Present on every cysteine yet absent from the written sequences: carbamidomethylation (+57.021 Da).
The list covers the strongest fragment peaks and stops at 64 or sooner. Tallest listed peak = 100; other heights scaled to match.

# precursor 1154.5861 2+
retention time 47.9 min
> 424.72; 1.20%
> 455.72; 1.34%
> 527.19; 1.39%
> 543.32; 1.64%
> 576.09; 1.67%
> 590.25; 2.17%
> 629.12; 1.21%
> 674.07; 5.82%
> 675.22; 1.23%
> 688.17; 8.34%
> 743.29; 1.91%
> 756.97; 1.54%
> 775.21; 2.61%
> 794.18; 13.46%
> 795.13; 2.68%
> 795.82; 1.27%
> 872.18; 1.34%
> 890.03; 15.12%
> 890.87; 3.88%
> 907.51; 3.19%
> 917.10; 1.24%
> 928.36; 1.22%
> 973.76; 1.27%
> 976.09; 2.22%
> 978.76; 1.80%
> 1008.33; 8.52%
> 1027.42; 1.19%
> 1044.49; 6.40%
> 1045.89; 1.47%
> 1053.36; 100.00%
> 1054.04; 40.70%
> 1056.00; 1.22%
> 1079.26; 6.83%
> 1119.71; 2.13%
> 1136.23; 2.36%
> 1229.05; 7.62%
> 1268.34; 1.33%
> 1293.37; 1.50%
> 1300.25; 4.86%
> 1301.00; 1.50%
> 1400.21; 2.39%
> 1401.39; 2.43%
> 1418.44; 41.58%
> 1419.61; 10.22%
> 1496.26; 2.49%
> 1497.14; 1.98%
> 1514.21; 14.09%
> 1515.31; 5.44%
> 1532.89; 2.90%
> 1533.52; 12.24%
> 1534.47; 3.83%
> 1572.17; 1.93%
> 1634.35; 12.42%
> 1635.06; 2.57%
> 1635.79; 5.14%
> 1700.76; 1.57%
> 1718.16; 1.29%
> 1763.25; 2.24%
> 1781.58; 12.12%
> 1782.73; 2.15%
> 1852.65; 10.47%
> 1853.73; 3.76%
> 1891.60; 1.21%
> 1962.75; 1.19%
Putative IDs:
1. AMPGVAFTDPELATIGFTAAEAK | 99%
PTMs: none
Chemical formula: C104H162N24O33S
Calculated monoisotopic mass: 2307.1457 Da
Error: +5.2 ppm
Share of listed intensity explained: 67%
Backbone bonds with an ion: 11 of 22
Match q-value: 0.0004
Taxon: Trichococcus patagoniensis
Order not shown by the fragments: A1-M2, P3-G4, P10-L12, T14-I15, G16-F17, T18-K23
What each peak is: y_21²⁺ at 1053.36, y_14 at 1418.44, b_9 at 890.03, y_8 at 794.18, y_16 at 1634.35, y_15 at 1533.52, y_17 at 1781.58, y_18 at 1852.65, y_14 13C at 1419.61, y_10 at 1008.33, y_11 at 1079.26, y_21-H2O²⁺ at 1044.49, b_7 at 674.07, b_13 at 1300.25, b_9 13C at 890.87, y_15 13C at 1534.47, y_18 13C at 1853.73, y_8 13C at 795.13, b_8 at 775.21, y_19²⁺ at 976.09, y_6 at 590.25, y_17 13C at 1782.73, b_7 13C at 675.22

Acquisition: Taxonomy: Trichococcus patagoniensis. Conditions of this sample: strain: DSM 18806T; material: cells; treatment: growth at 0 °C; extract: French press lysate, in-gel tryptic digest; fraction: gel slice b. Digest: trypsin. Note that the data were acquired on LTQ Orbitrap with CID fragmentation. Expect fragment mass errors of up to 0.5 m/z.